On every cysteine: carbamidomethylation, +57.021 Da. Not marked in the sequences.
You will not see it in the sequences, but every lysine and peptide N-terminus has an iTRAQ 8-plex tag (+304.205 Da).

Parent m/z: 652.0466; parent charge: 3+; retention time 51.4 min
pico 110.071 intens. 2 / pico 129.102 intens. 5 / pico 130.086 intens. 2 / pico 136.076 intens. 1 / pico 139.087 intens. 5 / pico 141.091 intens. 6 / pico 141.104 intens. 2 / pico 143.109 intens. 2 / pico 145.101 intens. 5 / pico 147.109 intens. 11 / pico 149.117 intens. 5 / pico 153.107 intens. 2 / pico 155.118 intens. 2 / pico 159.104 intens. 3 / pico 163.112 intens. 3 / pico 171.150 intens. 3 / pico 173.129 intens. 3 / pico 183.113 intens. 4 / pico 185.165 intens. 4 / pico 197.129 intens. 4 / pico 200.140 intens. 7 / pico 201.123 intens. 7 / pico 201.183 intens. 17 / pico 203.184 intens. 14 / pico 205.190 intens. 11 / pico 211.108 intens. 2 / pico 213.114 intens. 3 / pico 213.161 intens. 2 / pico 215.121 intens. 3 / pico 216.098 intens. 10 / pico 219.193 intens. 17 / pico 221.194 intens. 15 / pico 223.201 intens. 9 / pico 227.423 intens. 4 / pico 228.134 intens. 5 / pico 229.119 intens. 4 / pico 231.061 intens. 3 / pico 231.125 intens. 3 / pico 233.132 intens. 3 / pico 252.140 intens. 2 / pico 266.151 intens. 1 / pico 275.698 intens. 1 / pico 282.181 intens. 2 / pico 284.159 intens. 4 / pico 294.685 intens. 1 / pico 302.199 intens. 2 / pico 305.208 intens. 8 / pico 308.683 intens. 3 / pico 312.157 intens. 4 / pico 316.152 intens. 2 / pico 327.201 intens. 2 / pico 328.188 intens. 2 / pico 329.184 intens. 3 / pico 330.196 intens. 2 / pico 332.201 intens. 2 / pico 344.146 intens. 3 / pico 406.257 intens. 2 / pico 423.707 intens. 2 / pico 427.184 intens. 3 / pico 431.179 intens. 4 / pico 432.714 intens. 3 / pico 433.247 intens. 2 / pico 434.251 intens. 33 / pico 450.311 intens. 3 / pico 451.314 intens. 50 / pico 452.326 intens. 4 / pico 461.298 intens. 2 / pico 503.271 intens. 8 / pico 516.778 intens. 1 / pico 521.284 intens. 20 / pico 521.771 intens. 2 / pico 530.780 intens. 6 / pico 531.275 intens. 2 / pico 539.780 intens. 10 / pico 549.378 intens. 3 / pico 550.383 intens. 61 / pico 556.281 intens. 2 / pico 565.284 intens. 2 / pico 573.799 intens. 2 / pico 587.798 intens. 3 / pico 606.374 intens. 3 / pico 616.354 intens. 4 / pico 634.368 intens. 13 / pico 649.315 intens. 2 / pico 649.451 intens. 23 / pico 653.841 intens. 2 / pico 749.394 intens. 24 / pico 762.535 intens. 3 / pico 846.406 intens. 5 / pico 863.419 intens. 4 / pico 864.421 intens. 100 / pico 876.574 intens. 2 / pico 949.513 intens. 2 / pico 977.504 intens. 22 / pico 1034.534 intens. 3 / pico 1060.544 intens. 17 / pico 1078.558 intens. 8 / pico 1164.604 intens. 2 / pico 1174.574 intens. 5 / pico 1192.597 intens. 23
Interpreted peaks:
451.314	y1
550.383	y2
275.698	y2²⁺
649.451	y3
762.535	y4
876.574	y5
434.251	b1
521.284	b2
634.368	b3
749.394	b4
864.421	b5
977.504	b6
1078.558	b7
1192.597	b8
503.271	b2-H2O
616.354	b3-H2O
846.406	b5-H2O
1060.544	b7-H2O
1174.574	b8-H2O
406.257	a1
606.374	a3
949.513	a6
1164.604	a8
173.129	int SL-CO
183.113	int SL-H2O
200.140	int NL-CO
201.123	int SL
216.098	int TN
228.134	int NL
229.119	int LD
231.061	int DD
327.201	int NLV
344.146	int LDD
305.208	intact tag
Matches:
  ESLDDLTNLVVK	0.99
Elemental formula: C72[13C]14H148N20[15N]2O28
Monoisotopic mass: 1953.1244 Da
Precursor mass error: -3.3 ppm
Backbone bonds with an ion: 11 of 11
Source protein: Insulin-degrading enzyme (IDE, A0A452EWG8)
Location: 262-273

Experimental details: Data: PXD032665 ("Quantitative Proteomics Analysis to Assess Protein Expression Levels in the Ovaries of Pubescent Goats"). Sample species: Capra hircus. Conditions of this sample: strain: Anhui white goat; material: ovary; itraq mix: prepubertal and pubertal ovaries. Enzyme used for proteolysis: trypsin. Data were collected on Q Exactive HF.